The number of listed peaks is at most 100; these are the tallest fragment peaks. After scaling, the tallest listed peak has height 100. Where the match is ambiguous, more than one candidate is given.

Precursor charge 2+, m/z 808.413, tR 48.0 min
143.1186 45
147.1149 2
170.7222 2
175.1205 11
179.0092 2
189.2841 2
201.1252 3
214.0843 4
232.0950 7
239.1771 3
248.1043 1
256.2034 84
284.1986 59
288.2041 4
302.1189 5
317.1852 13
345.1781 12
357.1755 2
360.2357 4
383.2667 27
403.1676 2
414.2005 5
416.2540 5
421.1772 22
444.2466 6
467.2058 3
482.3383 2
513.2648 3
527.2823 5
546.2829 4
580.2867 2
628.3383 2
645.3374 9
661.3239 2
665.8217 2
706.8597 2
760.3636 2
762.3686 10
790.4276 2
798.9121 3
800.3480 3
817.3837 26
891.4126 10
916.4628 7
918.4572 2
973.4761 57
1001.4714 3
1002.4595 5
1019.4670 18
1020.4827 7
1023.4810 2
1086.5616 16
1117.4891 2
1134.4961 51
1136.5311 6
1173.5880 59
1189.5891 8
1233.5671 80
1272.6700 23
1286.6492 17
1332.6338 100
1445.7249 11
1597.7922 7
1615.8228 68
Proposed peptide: (cam)-LLVVDQETDEELR (confidence 80%)
Ion assignments: 175.1205 [y(1)] | 288.2041 [y(2)] | 546.2829 [y(4)] | 661.3239 [y(5)] | 762.3686 [y(6)] | 891.4126 [y(7)] | 1019.4670 [y(8)] | 1134.4961 [y(9)] | 1233.5671 [y(10)] | 1332.6338 [y(11)] | 1445.7249 [y(12)] | 284.1986 [b(2)] | 383.2667 [b(3)] | 482.3383 [b(4)] | 1001.4714 [y(8)-H2O] | 143.1186 [a(1)] | 256.2034 [a(2)] | 1615.8228 [p]

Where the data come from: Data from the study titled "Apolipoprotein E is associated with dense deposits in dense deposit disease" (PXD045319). Species of origin: Homo sapiens. Recorded for this sample: material: laser-microdissected glomeruli (FFPE kidney biopsy); clinical group: C3 glomerulonephritis. Cleavage enzyme: trypsin.